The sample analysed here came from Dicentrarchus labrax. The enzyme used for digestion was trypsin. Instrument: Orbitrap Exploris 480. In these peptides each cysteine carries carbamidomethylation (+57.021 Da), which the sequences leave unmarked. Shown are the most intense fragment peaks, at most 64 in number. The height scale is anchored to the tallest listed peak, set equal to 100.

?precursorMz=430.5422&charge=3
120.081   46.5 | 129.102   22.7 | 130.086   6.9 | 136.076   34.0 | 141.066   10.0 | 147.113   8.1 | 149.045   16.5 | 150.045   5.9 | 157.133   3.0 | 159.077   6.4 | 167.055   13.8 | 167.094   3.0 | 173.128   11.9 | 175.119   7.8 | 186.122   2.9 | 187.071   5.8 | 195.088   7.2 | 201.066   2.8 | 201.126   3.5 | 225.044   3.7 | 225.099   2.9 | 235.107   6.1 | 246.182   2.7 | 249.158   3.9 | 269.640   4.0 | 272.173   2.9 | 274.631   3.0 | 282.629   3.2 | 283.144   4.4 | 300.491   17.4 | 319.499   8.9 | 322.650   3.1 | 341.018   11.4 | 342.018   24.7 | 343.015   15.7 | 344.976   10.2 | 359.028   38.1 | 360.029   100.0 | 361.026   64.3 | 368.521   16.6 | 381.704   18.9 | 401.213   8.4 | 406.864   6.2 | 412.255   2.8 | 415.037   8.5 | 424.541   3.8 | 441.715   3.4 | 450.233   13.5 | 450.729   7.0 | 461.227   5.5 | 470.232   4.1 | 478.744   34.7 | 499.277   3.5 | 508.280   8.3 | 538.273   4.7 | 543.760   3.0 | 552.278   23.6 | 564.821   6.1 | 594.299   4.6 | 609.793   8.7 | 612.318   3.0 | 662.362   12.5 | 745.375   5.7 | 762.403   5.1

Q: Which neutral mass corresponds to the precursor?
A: With 1.00728 as the proton mass, (m/z − 1.00728) × 3 = 1288.605 Da.

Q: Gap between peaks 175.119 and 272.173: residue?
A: The difference is 97.054, which corresponds to proline (P), residue mass 97.053.

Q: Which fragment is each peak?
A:
y1 +R	175.12
y2 +P	272.17
y7	762.40
y7++	381.70
y8++ +H	450.23
y9++ +G	478.74
y9+++	319.50
y10++ +F	552.28
y10+++	368.52
y11++ +D	609.79
y11+++	406.86
b2 +AD	187.07
y7-NH3	745.38
y8-NH3++	441.72
y9-NH3++	470.23
y10-NH3++	543.76
a2	159.08
prec-H2O+++	424.54
imm. F	120.08
imm. Y	136.08

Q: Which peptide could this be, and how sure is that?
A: ADFGHGGGYRPR (secure, 99%)